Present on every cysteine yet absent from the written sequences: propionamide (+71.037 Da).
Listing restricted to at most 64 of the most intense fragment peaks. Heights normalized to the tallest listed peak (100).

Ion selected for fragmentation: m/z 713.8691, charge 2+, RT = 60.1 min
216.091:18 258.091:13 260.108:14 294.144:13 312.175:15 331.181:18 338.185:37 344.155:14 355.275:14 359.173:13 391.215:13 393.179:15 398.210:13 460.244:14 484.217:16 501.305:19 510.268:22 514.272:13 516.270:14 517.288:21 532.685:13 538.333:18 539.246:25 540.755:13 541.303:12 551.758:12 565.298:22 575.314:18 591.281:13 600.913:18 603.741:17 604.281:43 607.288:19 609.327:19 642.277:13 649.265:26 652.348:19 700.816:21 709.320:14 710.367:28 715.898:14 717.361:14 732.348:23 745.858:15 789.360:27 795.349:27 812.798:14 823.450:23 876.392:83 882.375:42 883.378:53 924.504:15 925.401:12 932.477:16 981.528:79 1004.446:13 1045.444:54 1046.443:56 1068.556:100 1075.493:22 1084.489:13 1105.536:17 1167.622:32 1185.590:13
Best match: MGAVSGTLTVTDFK
P(correct): 99%
Not ruled out: -
Modifications: none | Molecular formula: C62H103N15O21S | Theoretical neutral mass: 1425.7174 Da | Bond coverage: 7 of 13 | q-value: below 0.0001 | Source protein: Phosphatidylinositol-3-phosphate phosphatase MTMR1 (MTMR1, Q13613) | Residues: 120-133 | Protein's organism: Homo sapiens | Observed mass: 1425.724 Da | Specificity: one end was not made by the enzyme | Stretches of unproven order: M1-A3, V10-K14
Peak annotations: y10 (1068.56); y9 (981.53); b7 (604.28); y11 (1167.62); y6 (710.37); y7 (823.45); y5 (609.33); y11-H2O²⁺ (575.31); a4 (331.18); y8 (924.50); b3 (260.11); b8 (717.36); b4 (359.17)

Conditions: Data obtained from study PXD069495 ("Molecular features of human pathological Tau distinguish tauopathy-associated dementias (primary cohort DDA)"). Taxon: Homo sapiens. Enzyme: trypsin. For these measurements the instrument was timsTOF Pro.